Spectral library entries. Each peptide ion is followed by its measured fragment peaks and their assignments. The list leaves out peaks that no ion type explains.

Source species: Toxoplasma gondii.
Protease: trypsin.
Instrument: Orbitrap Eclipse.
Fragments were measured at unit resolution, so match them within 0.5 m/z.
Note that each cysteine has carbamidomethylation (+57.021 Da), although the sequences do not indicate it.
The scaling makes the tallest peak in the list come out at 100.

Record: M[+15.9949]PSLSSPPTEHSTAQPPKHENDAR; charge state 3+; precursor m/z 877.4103
175.22 [18] [y1]; 245.13 [36] [b2]; 246.17 [43] [y2]; 532.59 [33] [y9++ or b5]; 601.34 [19] [b6-H2O]
741.48 [18] [y6]; 813.61 [67] [b8]; 823.94 [14] [b16-H2O++]; 958.33 [18] [y17++]; 1006.87 [100] [y18++]
1050.32 [28] [y19++]; 1063.63 [59] [y9]; 1064.64 [44] [y9 13C]; 1093.95 [32] [y20++]
Match confidence: near certain, 98%

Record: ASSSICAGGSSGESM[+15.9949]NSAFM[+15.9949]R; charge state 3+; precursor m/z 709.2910
159.14 [37] [b2]; 175.14 [61] [y1]; 228.14 [30] [b3-H2O]; 315.17 [66] [b4-H2O]; 322.24 [33] [y2]
333.11 [34] [b4]; 428.24 [45] [b5-H2O]; 446.13 [29] [b5]; 469.25 [59] [y3]; 483.38 [32] [b11++]
540.30 [84] [y4]; 627.33 [85] [y5]; 628.34 [40] [y5 13C]; 659.42 [27] [y12-H2O++ or b7-H2O]; 677.40 [78] [b7]
741.37 [100] [y6]; 742.38 [56] [y6 13C]; 888.49 [35] [y7]; 975.53 [52] [y8]
Match confidence: near certain, 99%

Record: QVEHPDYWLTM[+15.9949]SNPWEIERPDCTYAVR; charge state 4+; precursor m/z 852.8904
159.06 [10] [Imm-W]; 175.16 [4] [y1]; 476.30 [4] [b4-H2O]; 528.33 [4] [b8++]; 569.48 [4] [y9++]
598.21 [20] [y14+++]; 690.61 [12] [y11++]; 706.50 [4] [b6]; 755.19 [21] [y12++]; 769.51 [8] [y6]
869.45 [7] [b7]; 870.46 [4] [b7 13C]; 896.79 [100] [y14++]; 953.77 [15] [y15++]; 997.32 [33] [y16++]
1055.59 [13] [b8]; 1056.52 [9] [b8 13C]; 1070.82 [13] [y17++]; 1121.39 [17] [y18++]; 1151.62 [6] [b9-NH3]
1152.64 [4] [b9-NH3 13C]; 1168.75 [8] [b9 or y19-H2O++]; 1252.72 [3] [b10-NH3]
Match confidence: near certain, 99%

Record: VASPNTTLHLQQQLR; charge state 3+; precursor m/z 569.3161
110.11 [41] [Imm-H]; 143.14 [60] [a2]; 171.17 [60] [b2]; 175.16 [53] [y1]; 461.48 [68] [b9++]
563.57 [36] [precursor-H2O+++]; 672.45 [47] [y5]; 676.43 [100] [y11++]; 724.85 [93] [y12++]; 768.66 [98] [y13++]
Match confidence: near certain, 99%